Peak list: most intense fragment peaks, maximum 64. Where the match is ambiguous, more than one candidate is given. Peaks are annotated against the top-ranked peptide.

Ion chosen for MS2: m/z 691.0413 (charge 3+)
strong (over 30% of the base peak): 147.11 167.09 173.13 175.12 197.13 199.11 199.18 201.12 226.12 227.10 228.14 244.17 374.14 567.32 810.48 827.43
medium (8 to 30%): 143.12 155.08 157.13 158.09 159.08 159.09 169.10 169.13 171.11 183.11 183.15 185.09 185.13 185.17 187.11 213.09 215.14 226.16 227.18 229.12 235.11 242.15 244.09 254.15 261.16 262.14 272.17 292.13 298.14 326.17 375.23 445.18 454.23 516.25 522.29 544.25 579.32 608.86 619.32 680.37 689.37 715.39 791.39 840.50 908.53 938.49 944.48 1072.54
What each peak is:
y(1) 147.11
y(2) 244.17
y(7) 810.48
y(10) 2+ 608.86
b(2) 197.13
b(3) 326.17
b(5) 544.25
y(2)-H2O 226.16
b(6)-CH4SO 579.32
a(2) 169.13
a(5) 516.25
Best hit: VPEM[Oxidation]AVPDVH[Carbamidomethyl]LPDIQLPK 35%; alternatively other 65%

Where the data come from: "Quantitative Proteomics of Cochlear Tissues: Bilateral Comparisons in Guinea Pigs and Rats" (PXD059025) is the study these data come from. Species in the dataset: Rattus norvegicus and Cavia porcellus. Conditions of this sample: run type: fraction series; material: cochlea (whole tissue); health: healthy; extract: SDS-PAGE in-gel trypsin digest; fraction: gel slice 2. The digest was prepared with trypsin. Instrument: Q Exactive; fragmentation: HCD.